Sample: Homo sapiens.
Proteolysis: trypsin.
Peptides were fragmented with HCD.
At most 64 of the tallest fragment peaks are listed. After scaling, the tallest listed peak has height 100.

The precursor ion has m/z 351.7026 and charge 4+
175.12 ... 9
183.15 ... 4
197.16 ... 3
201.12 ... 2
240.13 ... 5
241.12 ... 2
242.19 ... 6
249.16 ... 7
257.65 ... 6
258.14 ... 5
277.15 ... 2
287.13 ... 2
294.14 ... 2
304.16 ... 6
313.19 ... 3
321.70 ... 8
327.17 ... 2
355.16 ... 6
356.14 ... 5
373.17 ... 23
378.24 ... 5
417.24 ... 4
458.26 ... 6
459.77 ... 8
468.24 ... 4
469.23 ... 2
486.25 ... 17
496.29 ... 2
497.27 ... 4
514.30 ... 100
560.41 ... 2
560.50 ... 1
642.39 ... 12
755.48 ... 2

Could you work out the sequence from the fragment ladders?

The 4+ precursor ion, m/z 351.7026, has neutral mass 1402.781 Da.

Starting from water plus a proton (19.018), the y series reads from the C-terminus:
y1 175.12: +156.10 = R
y2 304.16: +129.04 = a mass that would fit E
y3 417.24: +113.08 = L/I
y4 514.30: +97.06 = P
y5 642.39: +128.09 = K
y6 755.48: +113.09 = L/I
From the final y ion to the whole peptide (MH+): 648.31 = an unassigned stretch

b series, N-terminal residue first, counted from a proton (1.007):
b2 258.14: +257.13 = possibly A + W, or E + K, or R + T
b3 373.17: +115.03 = D
b4 486.25: +113.08 = L/I

From b 486.25, y 755.48 and the neutral mass: 163.07 = Y

Partial sequence: {257.13}DLYLKPL{129.04}R. L stands for leucine or isoleucine, which have the same mass.

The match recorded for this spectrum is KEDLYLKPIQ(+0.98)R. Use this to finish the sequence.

257.13 Da is KE, whose residues add up to 257.138.
129.04 Da is Q(+0.98), whose residues add up to 129.043.
The whole peptide comes to 1402.782 Da, against 1402.781 measured.

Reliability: 0.99
Peak identities: 175.12 = y_1, 240.13 = b_2-H2O, 241.12 = b_2-NH3, 242.19 = int(LK), 249.16 = int(LY-CO), 257.65 = y_4++, 258.14 = b_2, 277.15 = int(LY), 287.13 = y_2-NH3, 304.16 = y_2, 313.19 = y_5-NH3++, 321.70 = y_5++, 355.16 = b_3-H2O, 356.14 = b_3-NH3, 373.17 = b_3, 378.24 = y_6++, 417.24 = y_3, 458.26 = a_4, 459.77 = y_7++, 468.24 = b_4-H2O, 469.23 = b_4-NH3, 486.25 = b_4, 496.29 = y_4-H2O, 497.27 = y_4-NH3, 514.30 = y_4, 642.39 = y_5, 755.48 = y_6